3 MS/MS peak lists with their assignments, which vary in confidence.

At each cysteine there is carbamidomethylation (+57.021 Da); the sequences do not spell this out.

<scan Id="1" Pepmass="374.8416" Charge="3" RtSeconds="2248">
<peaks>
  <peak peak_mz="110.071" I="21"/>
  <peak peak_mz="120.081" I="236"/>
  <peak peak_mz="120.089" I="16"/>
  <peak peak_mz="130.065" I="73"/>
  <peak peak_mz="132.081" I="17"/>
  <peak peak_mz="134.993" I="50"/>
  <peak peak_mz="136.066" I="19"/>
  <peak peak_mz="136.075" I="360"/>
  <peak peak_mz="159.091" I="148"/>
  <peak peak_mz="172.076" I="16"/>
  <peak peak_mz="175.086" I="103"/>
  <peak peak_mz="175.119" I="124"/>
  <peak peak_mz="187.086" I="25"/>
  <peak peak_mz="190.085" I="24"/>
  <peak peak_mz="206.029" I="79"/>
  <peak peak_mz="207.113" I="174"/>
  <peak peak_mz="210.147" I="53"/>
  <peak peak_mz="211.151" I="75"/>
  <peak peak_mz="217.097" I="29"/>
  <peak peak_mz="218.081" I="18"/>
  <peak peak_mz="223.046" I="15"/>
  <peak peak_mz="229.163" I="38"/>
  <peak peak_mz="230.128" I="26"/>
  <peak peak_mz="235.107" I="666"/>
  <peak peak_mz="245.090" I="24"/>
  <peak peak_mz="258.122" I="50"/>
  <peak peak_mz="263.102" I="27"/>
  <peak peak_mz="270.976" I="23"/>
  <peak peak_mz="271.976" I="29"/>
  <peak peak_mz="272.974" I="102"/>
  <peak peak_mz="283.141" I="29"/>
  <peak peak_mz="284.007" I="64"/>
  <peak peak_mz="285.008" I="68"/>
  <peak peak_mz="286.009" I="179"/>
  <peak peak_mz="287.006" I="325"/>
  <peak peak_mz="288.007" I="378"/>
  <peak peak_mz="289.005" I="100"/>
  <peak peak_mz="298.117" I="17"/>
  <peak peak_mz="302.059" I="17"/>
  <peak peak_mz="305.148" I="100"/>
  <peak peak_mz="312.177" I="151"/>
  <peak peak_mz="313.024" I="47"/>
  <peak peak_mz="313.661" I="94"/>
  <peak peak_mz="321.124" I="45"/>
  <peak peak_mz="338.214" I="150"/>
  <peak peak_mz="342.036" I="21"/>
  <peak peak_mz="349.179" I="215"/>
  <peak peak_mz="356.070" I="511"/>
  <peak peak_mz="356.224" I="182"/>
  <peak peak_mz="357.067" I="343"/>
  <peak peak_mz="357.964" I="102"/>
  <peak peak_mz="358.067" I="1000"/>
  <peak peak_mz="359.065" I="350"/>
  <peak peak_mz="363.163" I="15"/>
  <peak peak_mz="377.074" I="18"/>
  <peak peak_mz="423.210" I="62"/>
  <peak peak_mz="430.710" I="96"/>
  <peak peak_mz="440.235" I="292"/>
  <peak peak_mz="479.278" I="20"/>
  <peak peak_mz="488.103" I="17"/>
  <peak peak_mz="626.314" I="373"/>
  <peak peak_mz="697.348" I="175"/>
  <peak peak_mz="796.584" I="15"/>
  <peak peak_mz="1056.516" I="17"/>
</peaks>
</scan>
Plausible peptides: {"N[Deamidated]FYAWQHR": 0.99}
Modifications: deamidation on N1; Bonds covered: 6 of 7; Protein match: Ribosomal RNA-processing protein 7 homolog A (RRP7A, Q9Y3A4); Order taken from the database: N1-F2
Identified fragments: 235.11 -> a2 | 626.31 -> y4 | 136.08 -> Imm-Y | 440.24 -> y3 | 120.08 -> Imm-F | 349.18 -> y5^2 | 697.35 -> y5 | 312.18 -> y2 | 159.09 -> Imm-W | 175.12 -> y1 | 305.15 -> y4-NH3^2 | 430.71 -> y6^2 | 313.66 -> y4^2 | 423.21 -> y3-NH3 | 263.10 -> b2 | 245.09 -> b2-H2O | 110.07 -> Imm-H

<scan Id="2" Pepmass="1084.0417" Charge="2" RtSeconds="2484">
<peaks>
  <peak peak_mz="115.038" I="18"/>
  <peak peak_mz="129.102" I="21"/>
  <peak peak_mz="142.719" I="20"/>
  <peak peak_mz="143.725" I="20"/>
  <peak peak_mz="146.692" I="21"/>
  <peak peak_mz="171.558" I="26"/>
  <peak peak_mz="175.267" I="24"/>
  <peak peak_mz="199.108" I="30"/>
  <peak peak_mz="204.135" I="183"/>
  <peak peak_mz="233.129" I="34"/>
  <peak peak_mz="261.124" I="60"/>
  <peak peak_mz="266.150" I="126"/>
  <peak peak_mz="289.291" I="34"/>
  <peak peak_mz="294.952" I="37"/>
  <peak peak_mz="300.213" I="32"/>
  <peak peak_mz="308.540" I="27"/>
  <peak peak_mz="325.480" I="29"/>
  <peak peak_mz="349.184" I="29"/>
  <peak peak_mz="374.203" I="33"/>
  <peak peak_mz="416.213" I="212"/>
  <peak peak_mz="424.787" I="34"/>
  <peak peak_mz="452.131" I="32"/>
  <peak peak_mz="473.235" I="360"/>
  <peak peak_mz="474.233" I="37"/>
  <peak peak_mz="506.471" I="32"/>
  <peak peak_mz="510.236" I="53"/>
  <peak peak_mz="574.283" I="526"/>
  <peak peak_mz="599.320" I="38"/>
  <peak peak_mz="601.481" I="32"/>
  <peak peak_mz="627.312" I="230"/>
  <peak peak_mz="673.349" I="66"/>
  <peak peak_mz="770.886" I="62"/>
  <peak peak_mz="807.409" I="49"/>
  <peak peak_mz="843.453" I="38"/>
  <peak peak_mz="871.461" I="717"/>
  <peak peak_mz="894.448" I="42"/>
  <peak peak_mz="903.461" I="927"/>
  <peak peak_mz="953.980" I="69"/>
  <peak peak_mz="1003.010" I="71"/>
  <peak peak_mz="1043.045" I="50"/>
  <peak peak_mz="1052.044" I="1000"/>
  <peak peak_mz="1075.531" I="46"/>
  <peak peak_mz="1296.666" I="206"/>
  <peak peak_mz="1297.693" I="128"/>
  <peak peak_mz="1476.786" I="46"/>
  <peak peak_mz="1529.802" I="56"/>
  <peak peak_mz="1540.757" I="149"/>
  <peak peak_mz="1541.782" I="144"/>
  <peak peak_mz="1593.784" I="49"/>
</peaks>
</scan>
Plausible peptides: {"YPTPPAPM[Oxidation]PGPTTGLVTGPDGK": 0.90}
Modifications: oxidation on M8; Bonds covered: 10 of 21; Protein match: Lipopolysaccharide-induced tumor necrosis factor-alpha factor (LITAF, Q99732); Order taken from the database: Y1-P2, P4-A6, P7-M8, P9-T13, G14-L15, P19-D20, G21-K22
Identified fragments: 1052.04 -> parent-CH4SO^2 | 903.46 -> y19^2 | 871.46 -> y19-CH4SO^2 | 574.28 -> y6 | 473.24 -> y5 | 627.31 -> b6 | 416.21 -> y4 | 1296.67 -> y14 | 204.14 -> y2 | 1540.76 -> y16 | 266.15 -> PPA internal | 953.98 -> y20^2 | 673.35 -> y7 | 770.89 -> y16^2 | 261.12 -> b2 | 1529.80 -> b16-CH4SO | 510.24 -> PPAPM[Oxidation] internal | 1593.78 -> b16 | 1075.53 -> parent-NH3^2 | 894.45 -> y19-H2O^2 | 843.45 -> y9 | 599.32 -> a6 | 233.13 -> a2 | 199.11 -> PT internal | 129.10 -> y1-H2O

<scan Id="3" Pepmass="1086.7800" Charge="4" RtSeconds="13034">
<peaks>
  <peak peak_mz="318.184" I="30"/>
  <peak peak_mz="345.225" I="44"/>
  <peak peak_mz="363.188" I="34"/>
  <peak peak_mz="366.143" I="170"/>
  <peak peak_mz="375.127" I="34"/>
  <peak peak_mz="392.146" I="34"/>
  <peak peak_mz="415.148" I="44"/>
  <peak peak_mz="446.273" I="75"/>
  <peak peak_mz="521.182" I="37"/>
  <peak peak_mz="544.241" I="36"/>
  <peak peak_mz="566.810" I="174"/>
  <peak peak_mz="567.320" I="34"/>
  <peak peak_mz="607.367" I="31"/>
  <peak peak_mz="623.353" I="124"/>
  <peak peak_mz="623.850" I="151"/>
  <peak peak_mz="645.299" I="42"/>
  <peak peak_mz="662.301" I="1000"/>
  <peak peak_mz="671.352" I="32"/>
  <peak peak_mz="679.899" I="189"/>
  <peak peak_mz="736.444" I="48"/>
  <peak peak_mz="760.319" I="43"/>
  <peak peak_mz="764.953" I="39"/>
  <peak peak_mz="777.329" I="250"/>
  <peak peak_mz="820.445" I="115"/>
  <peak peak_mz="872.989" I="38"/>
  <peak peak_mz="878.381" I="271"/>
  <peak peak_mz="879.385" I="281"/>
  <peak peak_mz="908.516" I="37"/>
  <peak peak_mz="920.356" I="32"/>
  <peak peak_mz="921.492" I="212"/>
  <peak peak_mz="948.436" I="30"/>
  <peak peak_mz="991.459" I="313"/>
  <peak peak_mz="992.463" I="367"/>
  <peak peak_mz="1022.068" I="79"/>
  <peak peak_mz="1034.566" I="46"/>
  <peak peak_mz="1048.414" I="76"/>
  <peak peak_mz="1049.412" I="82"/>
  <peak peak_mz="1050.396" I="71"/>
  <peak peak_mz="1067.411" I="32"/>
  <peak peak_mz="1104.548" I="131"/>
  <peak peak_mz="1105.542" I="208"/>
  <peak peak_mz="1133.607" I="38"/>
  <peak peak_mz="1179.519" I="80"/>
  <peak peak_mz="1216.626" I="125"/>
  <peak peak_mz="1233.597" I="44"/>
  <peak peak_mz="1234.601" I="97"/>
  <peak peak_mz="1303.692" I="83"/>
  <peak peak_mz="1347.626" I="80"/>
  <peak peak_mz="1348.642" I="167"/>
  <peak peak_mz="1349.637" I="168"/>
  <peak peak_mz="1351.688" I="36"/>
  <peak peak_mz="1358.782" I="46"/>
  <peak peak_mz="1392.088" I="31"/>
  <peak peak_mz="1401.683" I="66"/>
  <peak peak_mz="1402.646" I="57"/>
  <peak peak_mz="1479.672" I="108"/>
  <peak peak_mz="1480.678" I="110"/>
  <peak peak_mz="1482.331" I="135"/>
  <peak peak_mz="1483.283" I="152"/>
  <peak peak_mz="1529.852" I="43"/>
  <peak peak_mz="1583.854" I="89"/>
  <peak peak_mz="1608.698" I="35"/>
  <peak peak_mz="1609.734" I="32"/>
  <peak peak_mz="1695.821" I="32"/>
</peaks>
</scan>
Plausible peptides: {"[Carbamyl]-IIDPEESHRLPVEVAYKRGLFDEEMNEILTDPSDDTK": 0.60}
Identified fragments: 662.30 -> y6 | 992.46 -> y9+i | 991.46 -> y9 | 879.39 -> y8+i | 878.38 -> y8 | 777.33 -> y7 | 1104.55 -> y10 | 1347.63 -> y12 | 415.15 -> DPSD internal | 1233.60 -> y11 | 392.15 -> FDE internal | 363.19 -> y3 | 318.18 -> GLF internal

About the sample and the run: The sample was prepared from Homo sapiens. Ions fragmented via HCD.